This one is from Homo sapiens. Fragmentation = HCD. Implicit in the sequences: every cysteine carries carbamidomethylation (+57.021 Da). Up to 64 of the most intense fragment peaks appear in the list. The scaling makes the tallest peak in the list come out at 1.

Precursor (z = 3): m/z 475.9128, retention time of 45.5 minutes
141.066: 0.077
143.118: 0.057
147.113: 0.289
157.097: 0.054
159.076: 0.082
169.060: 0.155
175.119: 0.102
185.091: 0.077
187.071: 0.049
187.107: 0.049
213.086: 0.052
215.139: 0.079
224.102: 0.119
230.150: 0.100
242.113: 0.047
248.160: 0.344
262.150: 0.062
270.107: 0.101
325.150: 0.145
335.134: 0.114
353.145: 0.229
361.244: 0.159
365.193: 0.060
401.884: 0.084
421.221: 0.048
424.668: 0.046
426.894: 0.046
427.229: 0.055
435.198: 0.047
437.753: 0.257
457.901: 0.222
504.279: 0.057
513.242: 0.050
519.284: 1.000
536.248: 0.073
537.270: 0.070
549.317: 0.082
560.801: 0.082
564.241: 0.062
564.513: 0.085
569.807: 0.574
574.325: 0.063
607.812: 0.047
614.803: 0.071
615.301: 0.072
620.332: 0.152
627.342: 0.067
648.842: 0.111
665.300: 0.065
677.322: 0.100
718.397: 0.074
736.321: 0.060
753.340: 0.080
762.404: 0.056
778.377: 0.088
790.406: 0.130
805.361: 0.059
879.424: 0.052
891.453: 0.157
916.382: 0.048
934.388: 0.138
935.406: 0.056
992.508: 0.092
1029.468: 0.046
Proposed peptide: EGTTYRDELLTK
P(correct): 0.99
Next best: -
Modifications: none; Chemical formula: C61H100N16O23; Calculated monoisotopic mass: 1424.7147 Da; Precursor error: +1.3 ppm; Backbone bonds with an ion: 9 of 11; Protein match: AP-3 complex subunit delta-1 (AP3D1, O14617); Protein positions: 388-399; Species: Homo sapiens; Neutral mass: 1424.717 Da; Stretches of unproven order: D7-L9
Explained peaks:
ion	m/z
y8^2	519.284
y9^2	569.807
y2	248.160
y1	147.113
y7^2	437.753
y3	361.244
b2-H2O	169.060
y10^2	620.332
b8-H2O	934.388
y11^2	648.842
b3-H2O	270.107
y2-H2O	230.150
a2	159.076
y9-H2O^2	560.801
int LT	215.139
y6	718.397
int TYRD	536.248
int YRDE	564.241
b2	187.071
int TYR	421.221
int YRD	435.198